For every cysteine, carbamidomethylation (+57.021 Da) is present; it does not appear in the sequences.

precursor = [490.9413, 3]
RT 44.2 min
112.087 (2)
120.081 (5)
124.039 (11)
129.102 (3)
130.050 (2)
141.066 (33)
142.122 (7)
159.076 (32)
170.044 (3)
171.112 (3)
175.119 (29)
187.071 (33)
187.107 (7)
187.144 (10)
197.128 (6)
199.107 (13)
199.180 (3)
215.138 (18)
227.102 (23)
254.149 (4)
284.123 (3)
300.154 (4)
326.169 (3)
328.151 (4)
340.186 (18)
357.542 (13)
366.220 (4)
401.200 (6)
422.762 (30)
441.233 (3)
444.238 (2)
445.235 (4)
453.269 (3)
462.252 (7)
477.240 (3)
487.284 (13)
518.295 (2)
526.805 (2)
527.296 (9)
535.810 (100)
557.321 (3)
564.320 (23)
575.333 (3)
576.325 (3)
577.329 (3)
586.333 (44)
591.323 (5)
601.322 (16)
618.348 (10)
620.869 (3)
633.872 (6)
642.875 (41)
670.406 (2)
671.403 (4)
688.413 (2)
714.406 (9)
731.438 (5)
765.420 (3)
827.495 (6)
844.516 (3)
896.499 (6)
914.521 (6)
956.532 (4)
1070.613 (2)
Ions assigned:
112.087: imm. R-NH3
159.076: a2
171.112: int LG
175.119: y1
187.071: b2
187.144: int IT-CO
197.128: int IT-H2O
199.107: int TP
215.138: int IT
227.102: int PE
300.154: b3
328.151: int TPE
340.186: int PEL
366.220: y6 2+
401.200: b4
422.762: y7 2+
441.233: int EITP
444.238: int GVMR
445.235: y3-NH3
453.269: int PELL
487.284: y8 2+
526.805: y9-H2O 2+
527.296: y9-NH3 2+
535.810: y9 2+
577.329: y10-H2O 2+
586.333: y10 2+
601.322: y5-NH3
618.348: y5
633.872: y11-H2O 2+
642.875: y11 2+
714.406: y6-NH3
731.438: y6
827.495: y7-NH3
844.516: y7
956.532: y8-NH3
1070.613: y9
Ranked matches:
#1 GEITPELLGVMRR (firm)
Elemental formula: C63H111N19O19S
Monoisotopic mass: 1469.8024 Da
Share of listed intensity explained: 75%

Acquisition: The sample derives from Homo sapiens. Enzyme: trypsin. Fragmented using HCD.